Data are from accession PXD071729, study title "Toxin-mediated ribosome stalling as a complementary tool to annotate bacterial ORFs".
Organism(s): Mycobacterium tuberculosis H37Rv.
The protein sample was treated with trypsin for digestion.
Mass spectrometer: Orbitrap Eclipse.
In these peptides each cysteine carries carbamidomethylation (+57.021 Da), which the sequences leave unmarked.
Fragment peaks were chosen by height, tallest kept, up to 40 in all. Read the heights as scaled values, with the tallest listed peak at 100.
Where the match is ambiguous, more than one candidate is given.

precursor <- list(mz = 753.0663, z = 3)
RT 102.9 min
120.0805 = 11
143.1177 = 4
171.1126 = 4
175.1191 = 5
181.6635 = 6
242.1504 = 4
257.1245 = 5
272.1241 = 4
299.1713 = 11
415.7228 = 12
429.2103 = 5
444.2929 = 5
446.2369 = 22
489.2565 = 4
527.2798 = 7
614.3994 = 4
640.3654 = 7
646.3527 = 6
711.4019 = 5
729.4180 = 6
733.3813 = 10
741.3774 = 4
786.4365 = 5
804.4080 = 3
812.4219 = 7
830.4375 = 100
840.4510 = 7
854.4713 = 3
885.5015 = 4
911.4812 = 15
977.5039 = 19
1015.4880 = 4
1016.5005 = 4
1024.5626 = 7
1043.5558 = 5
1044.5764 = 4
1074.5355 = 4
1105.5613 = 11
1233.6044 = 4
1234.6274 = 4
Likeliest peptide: VAQVEIAEALQQFPSSLPSSR
Match confidence: 0.99
Other contenders: none in contention
Modifications: none | Theoretical neutral mass: 2256.1750 Da | Backbone bonds with an ion: 15 of 20 | From protein: tRNA-2-methylthio-N(6)-dimethylallyladenosine synthase (miaB, P9WK05) | Position in protein: 177-197 | Taxon: Mycobacterium tuberculosis | Residues the ladder does not order: V1-A2, V4-E5, S16-L17, P18-S20
Fragment matches: 120.0805 imm(F), 143.1177 a2, 171.1126 b2, 175.1191 y1, 242.1504 int LQ, 257.1245 int QQ, 272.1241 int AEA, 299.1713 b3, 415.7228 y8²⁺, 429.2103 y4-NH3, 446.2369 y4, 489.2565 y9²⁺, 527.2798 b5, 640.3654 b6, 646.3527 y6, 711.4019 b7, 733.3813 y7, 812.4219 y8-H2O, 830.4375 y8, 840.4510 b8, 911.4812 b9, 977.5039 y9, 1024.5626 b10, 1105.5613 y10, 1233.6044 y11